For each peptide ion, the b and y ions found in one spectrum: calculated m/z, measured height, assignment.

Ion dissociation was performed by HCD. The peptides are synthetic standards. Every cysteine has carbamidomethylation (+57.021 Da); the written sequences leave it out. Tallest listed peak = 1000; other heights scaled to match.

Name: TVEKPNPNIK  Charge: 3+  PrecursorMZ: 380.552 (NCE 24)
[
147.113 (60) (y1)
201.123 (200) (b2)
236.150 (30) (y4(2+))
260.197 (20) (y2)
341.698 (100) (y6(2+))
374.240 (10) (y3)
405.745 (190) (y7(2+))
470.267 (480) (y8(2+))
471.293 (200) (y4)
519.801 (360) (y9(2+))
585.336 (40) (y5)
682.388 (1000) (y6)
810.483 (40) (y7)
]

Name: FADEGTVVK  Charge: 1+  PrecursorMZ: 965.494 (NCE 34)
[
147.113 (455) (y1)
219.113 (255) (b2)
246.181 (782) (y2)
334.140 (945) (b3)
345.250 (873) (y3)
446.297 (545) (y4)
463.182 (436) (b4)
503.319 (1000) (y5)
520.204 (327) (b5)
621.251 (1000) (b6)
632.361 (964) (y6)
720.320 (655) (b7)
747.388 (473) (y7)
818.425 (200) (y8)
819.388 (236) (b8)
]

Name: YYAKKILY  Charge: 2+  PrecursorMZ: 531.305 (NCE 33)
[
182.081 (1000) (y1)
295.165 (270) (y2)
327.134 (410) (b2)
368.242 (110) (y6(2+))
398.171 (90) (b3)
440.768 (90) (b7(2+))
449.773 (430) (y7(2+))
526.266 (80) (b4)
536.344 (190) (y4)
654.361 (110) (b5)
664.439 (240) (y5)
735.476 (740) (y6)
767.445 (260) (b6)
880.529 (160) (b7)
898.540 (150) (y7)
]

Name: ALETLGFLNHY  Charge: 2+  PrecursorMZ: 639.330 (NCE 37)
[
182.081 (90) (y1)
185.128 (970) (b2)
314.171 (180) (b3)
319.140 (1000) (y2)
415.219 (110) (b4)
432.224 (40) (y7(2+))
433.183 (440) (y3)
546.267 (230) (y4)
547.269 (30) (y9(2+))
693.336 (160) (y5)
750.357 (650) (y6)
863.441 (210) (y7)
964.489 (180) (y8)
1093.531 (110) (y9)
]

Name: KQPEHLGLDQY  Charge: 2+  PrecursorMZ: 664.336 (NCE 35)
[
182.081 (1000) (y1)
257.161 (429) (b2)
310.140 (191) (y2)
310.661 (95) (b5(2+))
367.203 (95) (b6(2+))
395.714 (191) (b7(2+))
483.256 (333) (b4)
509.769 (333) (b9(2+))
573.799 (95) (b10(2+))
620.315 (333) (b5)
708.356 (95) (y6)
733.399 (191) (b6)
790.421 (95) (b7)
845.415 (429) (y7)
903.505 (95) (b8)
1018.532 (286) (b9)
1071.510 (952) (y9)
1146.590 (95) (b10)
]

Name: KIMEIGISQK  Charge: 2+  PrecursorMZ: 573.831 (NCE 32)
[
147.113 (221) (y1)
242.186 (132) (b2)
275.171 (88) (y2)
362.203 (382) (y3)
373.227 (44) (b3)
475.287 (59) (y4)
502.269 (44) (b4)
532.309 (338) (y5)
615.353 (73) (b5)
645.393 (265) (y6)
672.375 (73) (b6)
774.436 (221) (y7)
785.459 (88) (b7)
872.491 (44) (b8)
905.476 (1000) (y8)
1000.550 (44) (b9)
1018.560 (368) (y9)
]

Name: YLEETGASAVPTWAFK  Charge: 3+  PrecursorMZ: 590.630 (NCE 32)
[
147.113 (100) (y1)
183.113 (10) (y3(2+))
277.155 (150) (b2)
294.181 (170) (y2)
365.218 (130) (y3)
375.203 (230) (y6(2+))
406.197 (60) (b3)
424.737 (10) (y7(2+))
535.240 (50) (b4)
551.298 (140) (y4)
636.288 (40) (b5)
652.345 (110) (y5)
693.309 (50) (b6)
749.398 (1000) (y6)
764.346 (70) (b7)
848.466 (70) (y7)
851.378 (60) (b8)
919.504 (20) (y8)
922.415 (110) (b9)
1006.536 (30) (y9)
1021.484 (10) (b10)
]

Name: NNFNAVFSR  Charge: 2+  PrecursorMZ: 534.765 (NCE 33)
[
175.119 (120) (y1)
229.093 (430) (b2)
262.151 (130) (y2)
376.162 (150) (b3)
409.219 (530) (y3)
490.204 (20) (b4)
508.288 (390) (y4)
561.242 (30) (b5)
579.325 (500) (y5)
693.368 (1000) (y6)
840.436 (720) (y7)
954.479 (40) (y8)
]

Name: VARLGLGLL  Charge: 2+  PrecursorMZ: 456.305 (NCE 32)
[
132.102 (330) (y1)
171.113 (50) (b2)
245.186 (60) (y2)
327.214 (50) (b3)
440.298 (20) (b4)
497.319 (70) (b5)
610.404 (120) (b6)
667.425 (1000) (b7)
741.498 (50) (y7)
780.509 (400) (b8)
812.535 (70) (y8)
]

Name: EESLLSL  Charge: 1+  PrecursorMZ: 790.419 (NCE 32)
[
219.134 (333) (y2)
259.092 (485) (b2)
332.218 (167) (y3)
346.124 (1000) (b3)
459.209 (439) (b4)
572.293 (91) (b5)
]